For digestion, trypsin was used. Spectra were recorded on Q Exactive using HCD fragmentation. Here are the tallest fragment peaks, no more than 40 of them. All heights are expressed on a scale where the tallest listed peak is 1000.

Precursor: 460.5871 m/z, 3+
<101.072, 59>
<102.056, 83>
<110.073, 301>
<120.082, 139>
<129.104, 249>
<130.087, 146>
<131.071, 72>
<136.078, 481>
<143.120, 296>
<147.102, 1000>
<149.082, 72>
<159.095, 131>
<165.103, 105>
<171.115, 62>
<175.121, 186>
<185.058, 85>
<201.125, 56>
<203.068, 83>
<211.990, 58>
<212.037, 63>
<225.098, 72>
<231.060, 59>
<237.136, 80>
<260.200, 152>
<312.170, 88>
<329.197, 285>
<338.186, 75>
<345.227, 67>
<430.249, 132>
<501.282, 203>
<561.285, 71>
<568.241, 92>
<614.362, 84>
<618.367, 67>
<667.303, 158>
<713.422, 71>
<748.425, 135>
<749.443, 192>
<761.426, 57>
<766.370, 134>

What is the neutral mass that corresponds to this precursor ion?
1378.739 Da, where the mass equals 3 times (m/z − 1.00728).

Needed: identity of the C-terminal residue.
Arginine (R)

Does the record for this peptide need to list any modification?
No modifications to list.

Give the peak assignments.
175.12 y1, 329.20 y3, 165.10 y3++, 430.25 y4, 501.28 y5, 614.36 y6, 713.42 y7, 231.06 b2, 568.24 b5, 667.30 b6, 766.37 b7, 312.17 y3-NH3, 203.07 a2, 338.19 int TVH, 110.07 imm(H)

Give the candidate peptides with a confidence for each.
1) DDTVHVVIATPGR, probability 0.99

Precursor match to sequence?
Calculation gives m/z 460.5808, hence an error of +13.7 ppm.

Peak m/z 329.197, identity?
The ion at m/z 329.197 is y3, corresponding to the last 3 residues (PGR), charge 1+.

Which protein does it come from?
Probable ATP-dependent RNA helicase DDX6 (DDX6, P26196), residues 213 to 225.

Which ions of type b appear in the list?
b2, b5, b6 and b7.